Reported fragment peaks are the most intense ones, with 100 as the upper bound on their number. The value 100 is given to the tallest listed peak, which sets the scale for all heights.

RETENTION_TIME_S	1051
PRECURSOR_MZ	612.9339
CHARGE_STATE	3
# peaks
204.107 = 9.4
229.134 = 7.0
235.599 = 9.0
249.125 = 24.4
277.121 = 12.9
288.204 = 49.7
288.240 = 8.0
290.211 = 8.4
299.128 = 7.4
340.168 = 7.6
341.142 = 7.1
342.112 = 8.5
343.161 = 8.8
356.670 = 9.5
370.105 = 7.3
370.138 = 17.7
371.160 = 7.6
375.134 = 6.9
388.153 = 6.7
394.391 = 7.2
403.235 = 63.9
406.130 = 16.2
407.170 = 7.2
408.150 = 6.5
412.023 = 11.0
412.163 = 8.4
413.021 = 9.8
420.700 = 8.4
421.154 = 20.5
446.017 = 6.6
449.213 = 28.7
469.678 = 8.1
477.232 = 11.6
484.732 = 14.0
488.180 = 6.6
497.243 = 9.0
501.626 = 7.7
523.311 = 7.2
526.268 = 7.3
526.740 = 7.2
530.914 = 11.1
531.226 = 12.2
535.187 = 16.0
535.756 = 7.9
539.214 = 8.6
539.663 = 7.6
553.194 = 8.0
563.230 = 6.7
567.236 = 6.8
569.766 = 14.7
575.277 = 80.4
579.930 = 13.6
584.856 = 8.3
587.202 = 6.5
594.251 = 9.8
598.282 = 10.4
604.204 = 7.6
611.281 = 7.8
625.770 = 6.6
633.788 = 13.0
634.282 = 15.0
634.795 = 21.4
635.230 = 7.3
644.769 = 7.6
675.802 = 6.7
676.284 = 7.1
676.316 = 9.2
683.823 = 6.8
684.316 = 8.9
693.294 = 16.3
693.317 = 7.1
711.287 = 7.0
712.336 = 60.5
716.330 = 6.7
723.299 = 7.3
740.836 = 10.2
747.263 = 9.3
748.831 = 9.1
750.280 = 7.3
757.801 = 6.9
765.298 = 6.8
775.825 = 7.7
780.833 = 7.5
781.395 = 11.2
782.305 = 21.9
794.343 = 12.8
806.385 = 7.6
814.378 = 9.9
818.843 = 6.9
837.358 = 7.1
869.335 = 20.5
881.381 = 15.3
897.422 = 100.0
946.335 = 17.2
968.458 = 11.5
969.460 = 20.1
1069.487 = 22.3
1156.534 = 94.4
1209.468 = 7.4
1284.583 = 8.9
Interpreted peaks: y2 288.204, y3 403.235, y5 575.277, y6 712.336, y6^2 356.670, y7^2 420.700, y8 897.422, y8^2 449.213, y9 968.458, y9^2 484.732, y10 1069.487, y11 1156.534, y12 1284.583, y13^2 716.330, y14^2 780.833, b2 277.121, b4 553.194, b7 869.335, y10-NH3^2 526.740, y11-H2O^2 569.766, y12-H2O^2 633.788, y12-NH3^2 634.282, y13-CH4SO^2 684.316, b3-H2O 388.153, b4-H2O 535.187, b6-H2O 750.280, a2 249.125, internal EEM(ox) 406.130
Plausible peptides:
#1 FEEM(ox)QSTAGQHGDDLR - 99%
PTMs: oxidation on M4
Elemental formula: C74H113N23O30S
Bond coverage: 12 of 15
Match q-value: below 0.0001
Precursor neutral mass: 1835.780 Da
Residues whose order the peaks leave open: F1-E2, G12-D13, L15-R16

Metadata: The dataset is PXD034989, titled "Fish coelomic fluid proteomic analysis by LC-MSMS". Proteins were digested with trypsin. Acquisition was done on timsTOF Pro.